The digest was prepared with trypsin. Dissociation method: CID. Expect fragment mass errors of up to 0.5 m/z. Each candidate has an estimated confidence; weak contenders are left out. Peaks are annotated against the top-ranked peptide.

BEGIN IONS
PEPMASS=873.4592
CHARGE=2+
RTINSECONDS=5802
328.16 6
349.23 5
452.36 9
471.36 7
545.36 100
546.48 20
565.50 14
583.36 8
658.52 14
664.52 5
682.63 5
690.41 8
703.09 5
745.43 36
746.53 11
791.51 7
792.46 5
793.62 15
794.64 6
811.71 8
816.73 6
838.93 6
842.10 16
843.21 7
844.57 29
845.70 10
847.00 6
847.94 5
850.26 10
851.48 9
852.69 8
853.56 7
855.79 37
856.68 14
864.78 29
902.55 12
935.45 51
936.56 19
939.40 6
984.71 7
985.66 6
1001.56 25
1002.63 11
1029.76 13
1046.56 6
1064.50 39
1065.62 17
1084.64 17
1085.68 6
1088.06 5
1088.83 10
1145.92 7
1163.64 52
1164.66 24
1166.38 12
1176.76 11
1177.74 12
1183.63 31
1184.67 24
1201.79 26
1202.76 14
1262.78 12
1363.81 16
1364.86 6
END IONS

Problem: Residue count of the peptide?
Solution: 16 amino acid residues.

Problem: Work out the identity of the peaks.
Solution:
ion	m/z
y_3 +MAK	349.23
y_5 +PV	545.36
y_6 +I	658.52
y_7 +S	745.43
y_8 +V	844.57
y_10 +NA	1029.76
y_11 +M(+15.99)	1176.76
y_13^2+ +EV	703.09
b_4	471.36
b_8	902.55
b_9 +V	1001.56
b_10 +S	1088.83
b_11 +I	1201.79
b_9-17	984.71
b_11-18	1183.63
precursor-18^2+	864.78
y_5 isotope	546.48
y_7 isotope	746.53
y_8 isotope	845.70
b_9 isotope	1002.63
b_11 isotope	1202.76

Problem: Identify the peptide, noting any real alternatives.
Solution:
1. IVEEVM(+15.99)NAVSIPVMAK 99%

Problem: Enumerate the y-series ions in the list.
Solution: y3, y5, y6, y7, y8, y10, y11 and y13.

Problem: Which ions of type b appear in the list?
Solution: b4, b8, b9, b10 and b11.

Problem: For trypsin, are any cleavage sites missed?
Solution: No, none.